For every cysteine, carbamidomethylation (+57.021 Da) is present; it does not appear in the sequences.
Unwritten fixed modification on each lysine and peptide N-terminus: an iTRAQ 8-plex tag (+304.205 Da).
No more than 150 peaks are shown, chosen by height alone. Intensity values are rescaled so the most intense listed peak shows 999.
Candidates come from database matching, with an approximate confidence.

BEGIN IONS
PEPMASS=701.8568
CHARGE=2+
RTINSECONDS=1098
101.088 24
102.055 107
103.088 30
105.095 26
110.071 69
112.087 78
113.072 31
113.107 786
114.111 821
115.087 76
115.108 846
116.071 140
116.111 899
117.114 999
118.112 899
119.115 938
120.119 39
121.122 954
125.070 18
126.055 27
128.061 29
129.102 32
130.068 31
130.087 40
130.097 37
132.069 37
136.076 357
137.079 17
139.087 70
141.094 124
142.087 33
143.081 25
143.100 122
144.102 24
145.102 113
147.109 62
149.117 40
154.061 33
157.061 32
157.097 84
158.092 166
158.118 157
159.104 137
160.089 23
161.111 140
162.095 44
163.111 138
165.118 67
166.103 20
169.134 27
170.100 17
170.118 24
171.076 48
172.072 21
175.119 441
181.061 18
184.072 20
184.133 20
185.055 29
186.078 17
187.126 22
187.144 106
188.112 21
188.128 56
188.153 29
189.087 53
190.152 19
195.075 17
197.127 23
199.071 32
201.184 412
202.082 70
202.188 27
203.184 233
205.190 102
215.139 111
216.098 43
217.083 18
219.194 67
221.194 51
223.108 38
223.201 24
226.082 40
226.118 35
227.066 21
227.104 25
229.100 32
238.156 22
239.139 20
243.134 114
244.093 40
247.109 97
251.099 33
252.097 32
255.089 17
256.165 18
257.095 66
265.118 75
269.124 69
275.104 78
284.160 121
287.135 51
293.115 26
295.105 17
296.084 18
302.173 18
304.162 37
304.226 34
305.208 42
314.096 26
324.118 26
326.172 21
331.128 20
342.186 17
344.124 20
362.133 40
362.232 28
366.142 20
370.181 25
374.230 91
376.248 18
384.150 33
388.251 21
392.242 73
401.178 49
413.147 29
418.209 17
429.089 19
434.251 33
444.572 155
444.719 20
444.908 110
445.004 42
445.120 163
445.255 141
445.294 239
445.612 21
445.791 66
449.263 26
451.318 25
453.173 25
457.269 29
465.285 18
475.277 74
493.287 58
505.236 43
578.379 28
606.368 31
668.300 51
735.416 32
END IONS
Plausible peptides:
#1 STLEYSNER, 99%
PTMs: only the fixed ones
Precursor mass error: -3.7 ppm
Matched intensity: 58%
Cleavages seen: 8 of 8
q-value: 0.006
Source protein: ATP-binding cassette sub-family C member 8 (Abcc8, Q09429)
Precursor neutral mass: 1401.699 Da
Marked peaks: 102.055 Imm-E; 112.087 Imm-R-NH3; 113.107 tag reporter; 114.111 tag reporter; 115.108 tag reporter; 116.111 tag reporter; 117.114 tag reporter; 118.112 tag reporter; 119.115 tag reporter; 120.119 tag reporter; 121.122 tag reporter; 136.076 Imm-Y; 137.079 Imm-Y M+1; 158.092 y1-NH3; 175.119 y1; 287.135 y2-NH3; 304.162 y2; 305.208 intact tag; 331.128 internal SNE; 392.242 b1; 401.178 y3-NH3; 418.209 y3; 475.277 b2-H2O; 493.287 b2; 505.236 y4; 578.379 a3; 606.368 b3; 668.300 y5; 735.416 b4

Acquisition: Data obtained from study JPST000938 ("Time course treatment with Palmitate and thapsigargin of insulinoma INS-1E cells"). Taxonomy: Rattus rattus. Protein digestion was performed with trypsin. MS instrument: LTQ Orbitrap Velos | fragmentation: HCD.